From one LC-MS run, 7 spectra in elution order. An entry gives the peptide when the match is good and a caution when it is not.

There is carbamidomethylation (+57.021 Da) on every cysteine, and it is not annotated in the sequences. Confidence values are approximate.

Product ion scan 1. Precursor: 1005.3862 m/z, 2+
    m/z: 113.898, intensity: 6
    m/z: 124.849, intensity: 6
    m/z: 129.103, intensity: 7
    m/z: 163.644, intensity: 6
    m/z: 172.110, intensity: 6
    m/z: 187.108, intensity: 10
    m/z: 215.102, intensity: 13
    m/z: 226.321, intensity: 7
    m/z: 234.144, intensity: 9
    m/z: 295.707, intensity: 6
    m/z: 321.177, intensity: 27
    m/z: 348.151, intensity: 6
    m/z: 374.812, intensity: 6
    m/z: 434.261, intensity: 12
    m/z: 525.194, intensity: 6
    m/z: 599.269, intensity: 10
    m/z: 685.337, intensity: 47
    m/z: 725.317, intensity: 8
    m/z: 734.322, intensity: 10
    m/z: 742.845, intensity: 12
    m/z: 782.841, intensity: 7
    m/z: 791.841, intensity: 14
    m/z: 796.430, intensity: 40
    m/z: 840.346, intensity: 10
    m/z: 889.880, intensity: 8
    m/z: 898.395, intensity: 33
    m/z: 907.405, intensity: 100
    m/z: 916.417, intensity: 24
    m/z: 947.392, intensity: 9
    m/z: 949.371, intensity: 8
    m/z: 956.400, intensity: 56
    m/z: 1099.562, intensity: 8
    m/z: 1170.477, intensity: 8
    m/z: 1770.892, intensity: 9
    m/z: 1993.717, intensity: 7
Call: DVDDGSGS(ph)PHS(ph)PHQLSSK [favoured] or DVDDGS(ph)GSPHS(ph)PHQLSSK [outside chance]
Positional isomers that this scan does not fully resolve.
Protein's organism: Homo sapiens
Fragment ions, assuming the first: y1-H2O = 129.103 | a2 = 187.108 | b2 = 215.102 | y2 = 234.144 | y3 = 321.177 | y4 = 434.261 | y10++ = 599.269 | y14-H3PO4++ = 734.322 | y15-H3PO4++ = 791.841 | y7 = 796.430 | b10-H3PO4 = 949.371 | precursor-H3PO4++ = 956.400 | y10-H3PO4 = 1099.562

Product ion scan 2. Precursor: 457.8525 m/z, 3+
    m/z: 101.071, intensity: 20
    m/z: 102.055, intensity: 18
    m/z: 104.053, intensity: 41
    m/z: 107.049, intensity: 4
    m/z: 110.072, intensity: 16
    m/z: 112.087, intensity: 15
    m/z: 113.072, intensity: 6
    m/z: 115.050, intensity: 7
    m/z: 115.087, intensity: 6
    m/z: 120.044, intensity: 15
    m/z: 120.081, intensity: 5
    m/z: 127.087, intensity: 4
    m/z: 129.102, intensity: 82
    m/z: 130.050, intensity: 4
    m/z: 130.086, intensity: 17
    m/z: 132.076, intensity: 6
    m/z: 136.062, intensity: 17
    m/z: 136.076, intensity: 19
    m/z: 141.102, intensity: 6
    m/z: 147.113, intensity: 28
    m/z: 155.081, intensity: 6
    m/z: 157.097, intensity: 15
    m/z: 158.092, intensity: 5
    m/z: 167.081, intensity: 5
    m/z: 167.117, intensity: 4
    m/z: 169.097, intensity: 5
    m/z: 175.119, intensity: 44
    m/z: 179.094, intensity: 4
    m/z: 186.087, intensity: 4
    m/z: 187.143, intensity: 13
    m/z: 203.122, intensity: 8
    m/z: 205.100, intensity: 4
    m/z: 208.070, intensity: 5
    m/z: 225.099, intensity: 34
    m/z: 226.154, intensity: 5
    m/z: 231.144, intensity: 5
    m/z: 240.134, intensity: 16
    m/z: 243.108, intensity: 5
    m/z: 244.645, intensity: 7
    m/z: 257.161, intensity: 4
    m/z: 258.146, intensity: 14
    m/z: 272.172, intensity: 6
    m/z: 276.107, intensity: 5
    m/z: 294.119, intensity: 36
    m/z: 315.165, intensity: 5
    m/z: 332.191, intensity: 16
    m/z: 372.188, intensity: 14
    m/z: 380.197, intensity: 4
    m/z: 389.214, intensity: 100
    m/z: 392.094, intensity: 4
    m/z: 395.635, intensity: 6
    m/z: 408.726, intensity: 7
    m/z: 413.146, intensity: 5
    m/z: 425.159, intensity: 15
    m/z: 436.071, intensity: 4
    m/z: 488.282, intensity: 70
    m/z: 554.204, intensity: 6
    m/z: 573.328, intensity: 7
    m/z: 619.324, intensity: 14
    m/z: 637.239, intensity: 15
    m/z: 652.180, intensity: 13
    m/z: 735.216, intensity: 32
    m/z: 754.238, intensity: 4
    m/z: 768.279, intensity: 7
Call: SHS(ph)METMVGGQK [secure]
Mods: phosphorylation on S3; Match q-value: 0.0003; Protein's organism: Homo sapiens
Fragment ions: imm(Q) = 101.071 | imm(E) = 102.055 | imm(M) = 104.053 | imm(H) = 110.072 | internal GG = 115.050 | y1-H2O = 129.102 | y1-NH3 = 130.086 | y1 = 147.113 | internal VG = 157.097 | internal GQ-CO = 158.092 | internal GQ = 186.087 | b2 = 225.099 | internal GGQ = 243.108 | y5++ = 244.645 | y2-H2O = 257.161 | y2-NH3 = 258.146 | b3-H3PO4 = 294.119 | y3-NH3 = 315.165 | y3 = 332.191 | y4-NH3 = 372.188 | y4 = 389.214 | b3 = 392.094 | b4-H3PO4 = 425.159 | y5 = 488.282 | b5-H3PO4 = 554.204 | y6 = 619.324 | b5 = 652.180 | b6-H2O = 735.216

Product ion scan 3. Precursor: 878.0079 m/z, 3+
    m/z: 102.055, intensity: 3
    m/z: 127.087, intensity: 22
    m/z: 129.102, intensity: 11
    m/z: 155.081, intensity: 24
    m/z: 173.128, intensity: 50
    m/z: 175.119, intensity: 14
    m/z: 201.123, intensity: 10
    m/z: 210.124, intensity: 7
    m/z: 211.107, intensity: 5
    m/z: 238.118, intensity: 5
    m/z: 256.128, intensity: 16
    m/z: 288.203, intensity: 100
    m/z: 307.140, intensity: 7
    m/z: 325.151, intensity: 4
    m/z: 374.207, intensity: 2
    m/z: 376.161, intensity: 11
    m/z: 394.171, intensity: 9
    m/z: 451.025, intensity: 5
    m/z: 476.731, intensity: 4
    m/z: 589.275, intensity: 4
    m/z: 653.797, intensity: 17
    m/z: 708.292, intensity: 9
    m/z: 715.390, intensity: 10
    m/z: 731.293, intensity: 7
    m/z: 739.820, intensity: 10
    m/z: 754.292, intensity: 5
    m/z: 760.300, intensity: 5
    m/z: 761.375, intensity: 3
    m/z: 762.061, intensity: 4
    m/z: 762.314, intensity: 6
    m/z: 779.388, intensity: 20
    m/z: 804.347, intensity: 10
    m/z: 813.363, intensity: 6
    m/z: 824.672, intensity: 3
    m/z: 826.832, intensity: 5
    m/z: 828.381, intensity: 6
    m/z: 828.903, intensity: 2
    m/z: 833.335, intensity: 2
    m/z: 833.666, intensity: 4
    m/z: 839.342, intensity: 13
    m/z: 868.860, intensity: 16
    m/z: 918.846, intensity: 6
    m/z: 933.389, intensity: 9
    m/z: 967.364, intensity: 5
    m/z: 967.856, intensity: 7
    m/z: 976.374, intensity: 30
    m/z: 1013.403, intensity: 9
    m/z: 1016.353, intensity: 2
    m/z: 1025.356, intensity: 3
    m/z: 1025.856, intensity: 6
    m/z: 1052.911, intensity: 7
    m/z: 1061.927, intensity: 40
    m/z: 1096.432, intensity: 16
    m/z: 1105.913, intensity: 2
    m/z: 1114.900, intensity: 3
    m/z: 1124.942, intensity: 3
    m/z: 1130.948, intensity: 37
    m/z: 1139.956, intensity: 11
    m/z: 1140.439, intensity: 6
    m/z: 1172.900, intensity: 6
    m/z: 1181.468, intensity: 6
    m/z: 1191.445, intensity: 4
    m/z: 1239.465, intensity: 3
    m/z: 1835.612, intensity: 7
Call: GPTSS(ph)PCEEEGDEGEEDRTSDLR [secure]
Mods: phosphorylation on S5; Protein's organism: Homo sapiens
Fragment ions: imm(E) = 102.055 | a2 = 127.087 | b2 = 155.081 | y1 = 175.119 | b3-H2O = 238.118 | b3 = 256.128 | y2 = 288.203 | b4-H2O = 325.151 | y6++ = 374.207 | y10++ = 589.275 | y11++ = 653.797 | y13++ = 739.820 | y14++ = 804.347 | y15++ = 868.860 | y16++ = 933.389 | y17++ = 1013.403 | y18-H2O++ = 1052.911 | y18++ = 1061.927 | y19-H3PO4++ = 1096.432 | y20-H3PO4++ = 1139.956 | b21++ = 1172.900 | y21++ = 1239.465

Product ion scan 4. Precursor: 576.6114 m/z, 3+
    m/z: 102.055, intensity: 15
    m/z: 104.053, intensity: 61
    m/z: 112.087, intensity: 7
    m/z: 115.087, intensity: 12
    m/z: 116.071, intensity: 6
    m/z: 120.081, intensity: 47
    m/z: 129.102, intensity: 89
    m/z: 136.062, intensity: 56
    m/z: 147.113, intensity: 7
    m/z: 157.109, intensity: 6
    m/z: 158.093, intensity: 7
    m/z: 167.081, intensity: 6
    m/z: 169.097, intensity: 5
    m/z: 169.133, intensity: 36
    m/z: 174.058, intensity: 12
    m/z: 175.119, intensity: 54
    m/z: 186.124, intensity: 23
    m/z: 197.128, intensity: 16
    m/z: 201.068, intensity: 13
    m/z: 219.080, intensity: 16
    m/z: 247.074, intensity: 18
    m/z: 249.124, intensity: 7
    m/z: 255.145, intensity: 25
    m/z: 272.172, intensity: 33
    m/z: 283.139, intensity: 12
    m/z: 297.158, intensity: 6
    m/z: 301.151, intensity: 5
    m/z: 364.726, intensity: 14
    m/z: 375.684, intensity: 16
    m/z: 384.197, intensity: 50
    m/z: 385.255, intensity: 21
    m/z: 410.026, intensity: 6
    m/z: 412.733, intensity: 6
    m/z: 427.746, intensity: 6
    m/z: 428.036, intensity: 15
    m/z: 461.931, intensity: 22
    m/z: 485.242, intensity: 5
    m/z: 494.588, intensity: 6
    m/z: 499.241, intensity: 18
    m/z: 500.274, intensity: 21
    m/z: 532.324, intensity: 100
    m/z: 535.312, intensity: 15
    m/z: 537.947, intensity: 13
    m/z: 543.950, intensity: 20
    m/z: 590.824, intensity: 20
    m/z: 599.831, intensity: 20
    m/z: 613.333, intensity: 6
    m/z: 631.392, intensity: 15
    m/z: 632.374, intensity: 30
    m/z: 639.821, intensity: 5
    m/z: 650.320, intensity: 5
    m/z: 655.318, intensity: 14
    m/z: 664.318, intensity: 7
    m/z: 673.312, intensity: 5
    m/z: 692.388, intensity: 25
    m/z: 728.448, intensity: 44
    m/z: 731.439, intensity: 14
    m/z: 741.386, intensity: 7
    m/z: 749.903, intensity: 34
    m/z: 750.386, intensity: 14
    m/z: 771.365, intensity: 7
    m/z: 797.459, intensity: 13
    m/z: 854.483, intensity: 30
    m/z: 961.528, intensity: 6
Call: MDGKESKGS(ph)PVFLPR [secure]
Mods: phosphorylation on S9; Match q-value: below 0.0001; Protein's organism: Homo sapiens
Fragment ions: imm(E) = 102.055 | imm(M) = 104.053 | imm(R-NH3) = 112.087 | imm(F) = 120.081 | y1-H2O = 157.109 | y1-NH3 = 158.093 | internal PV-CO = 169.133 | y1 = 175.119 | internal GK = 186.124 | internal PV = 197.128 | a2 = 219.080 | b2 = 247.074 | y2-NH3 = 255.145 | y2 = 272.172 | internal DGK = 301.151 | y6++ = 364.726 | y3 = 385.255 | y8-H3PO4++ = 427.746 | y13+++ = 494.588 | y4 = 532.324 | y10-H3PO4++ = 535.312 | precursor-H3PO4+++ = 543.950 | y11-H3PO4++ = 599.831 | y5 = 631.392 | y11-H2O++ = 639.821 | y13-H3PO4++ = 692.388 | y6 = 728.448 | y13++ = 741.386 | y14-H3PO4++ = 749.903 | y7-H3PO4 = 797.459 | y8-H3PO4 = 854.483

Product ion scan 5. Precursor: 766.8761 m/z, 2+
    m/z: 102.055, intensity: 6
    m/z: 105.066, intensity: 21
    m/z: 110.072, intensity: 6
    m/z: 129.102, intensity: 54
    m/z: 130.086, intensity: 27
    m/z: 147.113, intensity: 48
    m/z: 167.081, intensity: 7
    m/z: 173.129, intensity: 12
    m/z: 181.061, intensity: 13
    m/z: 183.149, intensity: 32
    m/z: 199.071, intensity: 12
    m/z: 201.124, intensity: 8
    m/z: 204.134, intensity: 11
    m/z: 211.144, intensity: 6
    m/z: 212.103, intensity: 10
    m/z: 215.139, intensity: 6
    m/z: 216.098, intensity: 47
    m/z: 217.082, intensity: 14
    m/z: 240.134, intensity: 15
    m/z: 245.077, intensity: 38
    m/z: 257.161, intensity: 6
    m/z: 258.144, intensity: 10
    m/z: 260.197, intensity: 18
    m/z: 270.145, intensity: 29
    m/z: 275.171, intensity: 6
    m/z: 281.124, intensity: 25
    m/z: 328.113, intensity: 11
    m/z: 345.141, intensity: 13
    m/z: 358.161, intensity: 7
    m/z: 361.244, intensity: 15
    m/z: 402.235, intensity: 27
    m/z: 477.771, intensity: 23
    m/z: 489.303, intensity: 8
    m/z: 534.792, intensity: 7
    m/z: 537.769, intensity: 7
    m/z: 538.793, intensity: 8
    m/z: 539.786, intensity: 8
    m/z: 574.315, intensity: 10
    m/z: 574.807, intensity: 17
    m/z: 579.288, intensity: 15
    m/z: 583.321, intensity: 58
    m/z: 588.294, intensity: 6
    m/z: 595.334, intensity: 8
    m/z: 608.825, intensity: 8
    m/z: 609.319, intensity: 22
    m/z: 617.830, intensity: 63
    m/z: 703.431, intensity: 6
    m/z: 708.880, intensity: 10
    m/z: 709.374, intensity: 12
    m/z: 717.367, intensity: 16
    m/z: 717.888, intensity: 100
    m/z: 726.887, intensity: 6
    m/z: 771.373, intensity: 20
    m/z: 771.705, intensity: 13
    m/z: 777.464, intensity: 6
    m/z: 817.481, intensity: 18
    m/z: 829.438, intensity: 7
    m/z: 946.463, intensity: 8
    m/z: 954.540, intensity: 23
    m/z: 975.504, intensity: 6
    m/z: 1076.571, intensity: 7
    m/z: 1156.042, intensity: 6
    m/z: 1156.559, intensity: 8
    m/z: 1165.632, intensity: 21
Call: SLS(ph)PNHNTLQTLK [secure]
Mods: phosphorylation on S3; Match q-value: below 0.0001; Protein's organism: Homo sapiens
Fragment ions: imm(H) = 110.072 | y1-H2O = 129.102 | y1-NH3 = 130.086 | y1 = 147.113 | a2 = 173.129 | b2 = 201.124 | internal PN = 212.103 | internal TL = 215.139 | internal NT = 216.098 | y2 = 260.197 | b3-H3PO4 = 270.145 | y3 = 361.244 | y8++ = 477.771 | y4 = 489.303 | y9++ = 534.792 | b10-H3PO4++ = 537.769 | y10-H2O++ = 574.315 | y10-NH3++ = 574.807 | y10++ = 583.321 | b11-H3PO4++ = 588.294 | y11-H3PO4++ = 617.830 | y6 = 703.431 | precursor-H3PO4++ = 717.888 | y7 = 817.481 | y8 = 954.540 | y10 = 1165.632

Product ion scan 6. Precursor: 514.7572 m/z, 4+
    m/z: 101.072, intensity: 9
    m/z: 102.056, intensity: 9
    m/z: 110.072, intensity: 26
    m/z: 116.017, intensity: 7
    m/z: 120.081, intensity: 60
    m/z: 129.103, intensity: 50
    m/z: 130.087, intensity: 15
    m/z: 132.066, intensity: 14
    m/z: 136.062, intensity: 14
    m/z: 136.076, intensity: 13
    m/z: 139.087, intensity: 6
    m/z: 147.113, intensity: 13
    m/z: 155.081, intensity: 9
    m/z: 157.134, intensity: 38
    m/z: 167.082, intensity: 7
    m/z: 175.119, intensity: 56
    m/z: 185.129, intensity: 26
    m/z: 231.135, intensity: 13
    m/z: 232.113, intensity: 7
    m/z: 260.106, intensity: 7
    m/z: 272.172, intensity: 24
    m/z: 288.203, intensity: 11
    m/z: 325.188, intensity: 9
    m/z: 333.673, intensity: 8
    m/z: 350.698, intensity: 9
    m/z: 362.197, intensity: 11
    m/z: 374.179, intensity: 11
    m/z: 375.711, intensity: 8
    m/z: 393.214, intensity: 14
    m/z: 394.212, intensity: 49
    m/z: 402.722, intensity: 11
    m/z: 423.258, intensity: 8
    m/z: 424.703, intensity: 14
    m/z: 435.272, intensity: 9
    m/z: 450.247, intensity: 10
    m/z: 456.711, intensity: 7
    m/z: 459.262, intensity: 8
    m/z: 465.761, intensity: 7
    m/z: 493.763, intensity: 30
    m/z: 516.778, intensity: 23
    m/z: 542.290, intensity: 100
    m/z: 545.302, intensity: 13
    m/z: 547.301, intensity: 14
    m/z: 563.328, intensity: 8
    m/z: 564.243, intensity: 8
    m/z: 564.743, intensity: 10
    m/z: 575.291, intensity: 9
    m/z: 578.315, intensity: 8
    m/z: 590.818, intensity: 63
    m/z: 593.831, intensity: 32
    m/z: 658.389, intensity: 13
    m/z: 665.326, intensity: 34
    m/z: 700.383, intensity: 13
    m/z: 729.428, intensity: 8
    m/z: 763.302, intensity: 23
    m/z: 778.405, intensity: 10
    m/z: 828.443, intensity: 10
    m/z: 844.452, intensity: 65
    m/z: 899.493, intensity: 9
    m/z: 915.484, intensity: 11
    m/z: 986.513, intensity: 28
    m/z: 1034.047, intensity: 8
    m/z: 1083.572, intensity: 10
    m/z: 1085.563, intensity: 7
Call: TPKDS(ph)PGIPPSAGAHQLFR [probable] or T(ph)PKDSPGIPPSAGAHQLFR [outside chance]
Positional isomers that this scan does not fully resolve.
Mods: phosphorylation on S5; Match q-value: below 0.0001; Protein's organism: Homo sapiens
Fragment ions, assuming the first: imm(Q) = 101.072 | imm(H) = 110.072 | imm(F) = 120.081 | internal PG = 155.081 | y1 = 175.119 | y5++ = 350.698 | y11+++ = 394.212 | y3 = 435.272 | y8++ = 450.247 | y9++ = 493.763 | y10++ = 542.290 | y4 = 563.328 | y11++ = 590.818 | b7-H3PO4 = 665.326 | y5 = 700.383 | b7 = 763.302 | b8-H3PO4 = 778.405 | y7 = 828.443 | y8 = 899.493 | y9 = 986.513 | y10 = 1083.572

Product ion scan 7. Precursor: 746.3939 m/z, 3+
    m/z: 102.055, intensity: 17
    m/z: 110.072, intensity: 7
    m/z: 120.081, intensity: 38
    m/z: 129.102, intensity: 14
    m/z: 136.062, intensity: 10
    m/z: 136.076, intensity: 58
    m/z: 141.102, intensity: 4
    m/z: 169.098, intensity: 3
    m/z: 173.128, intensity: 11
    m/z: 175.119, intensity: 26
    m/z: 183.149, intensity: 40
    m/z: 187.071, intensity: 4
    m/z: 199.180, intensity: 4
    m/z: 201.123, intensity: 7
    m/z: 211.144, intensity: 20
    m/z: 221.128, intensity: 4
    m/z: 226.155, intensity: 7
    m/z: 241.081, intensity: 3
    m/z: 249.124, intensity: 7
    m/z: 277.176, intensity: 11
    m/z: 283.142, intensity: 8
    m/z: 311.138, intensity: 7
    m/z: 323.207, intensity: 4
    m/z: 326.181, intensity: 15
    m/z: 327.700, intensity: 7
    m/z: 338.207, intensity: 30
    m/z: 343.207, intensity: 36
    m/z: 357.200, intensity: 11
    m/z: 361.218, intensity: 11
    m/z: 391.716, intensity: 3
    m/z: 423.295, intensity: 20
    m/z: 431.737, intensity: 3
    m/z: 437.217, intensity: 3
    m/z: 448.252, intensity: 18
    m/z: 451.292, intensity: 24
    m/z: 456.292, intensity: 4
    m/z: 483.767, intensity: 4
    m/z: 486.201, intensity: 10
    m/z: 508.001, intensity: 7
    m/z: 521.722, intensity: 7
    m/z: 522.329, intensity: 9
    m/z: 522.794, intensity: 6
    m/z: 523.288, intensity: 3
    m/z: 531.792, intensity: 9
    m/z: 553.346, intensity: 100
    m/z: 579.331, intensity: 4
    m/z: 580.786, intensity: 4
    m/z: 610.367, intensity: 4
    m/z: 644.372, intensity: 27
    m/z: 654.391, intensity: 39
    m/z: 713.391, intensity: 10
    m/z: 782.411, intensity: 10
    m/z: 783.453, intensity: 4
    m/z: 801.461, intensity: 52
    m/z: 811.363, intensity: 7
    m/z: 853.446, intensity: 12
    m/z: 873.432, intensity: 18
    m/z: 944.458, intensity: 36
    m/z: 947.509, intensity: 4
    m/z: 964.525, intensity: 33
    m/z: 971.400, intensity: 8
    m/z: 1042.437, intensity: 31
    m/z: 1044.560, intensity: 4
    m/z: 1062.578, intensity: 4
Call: LPPKVESLES(ph)LYFTPIPAR [uncertain] or LPPKVES(ph)LESLYFTPIPAR [uncertain]
Positional isomers that this scan does not fully resolve.
Protein's organism: Homo sapiens
Fragment ions, assuming the first: imm(E) = 102.055 | imm(F) = 120.081 | imm(Y) = 136.076 | internal PA-CO = 141.102 | internal PA = 169.098 | internal SL-CO = 173.128 | y1 = 175.119 | a2 = 183.149 | internal SL = 201.123 | b2 = 211.144 | internal FT-CO = 221.128 | internal PK = 226.155 | internal FT = 249.124 | y5++ = 277.176 | internal YF-CO = 283.142 | internal YF = 311.138 | internal PPK = 323.207 | y3-NH3 = 326.181 | y6++ = 327.700 | y3 = 343.207 | y4 = 456.292 | b10-H3PO4++ = 531.792 | y5 = 553.346 | b10++ = 580.786 | y6 = 654.391 | y7-H2O = 783.453 | y7 = 801.461 | y8 = 964.525 | b10-H3PO4 = 1062.578

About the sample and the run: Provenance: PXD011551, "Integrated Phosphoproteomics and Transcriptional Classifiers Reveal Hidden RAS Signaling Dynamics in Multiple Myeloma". Organism of origin: Homo sapiens. Sample details: health: multiple myeloma; strain: AMO-1; extract: phosphopeptide enrichment (Fe3+-IMAC). Peptides were produced with trypsin as the protease. Fragmentation: HCD; instrument: Q Exactive Plus.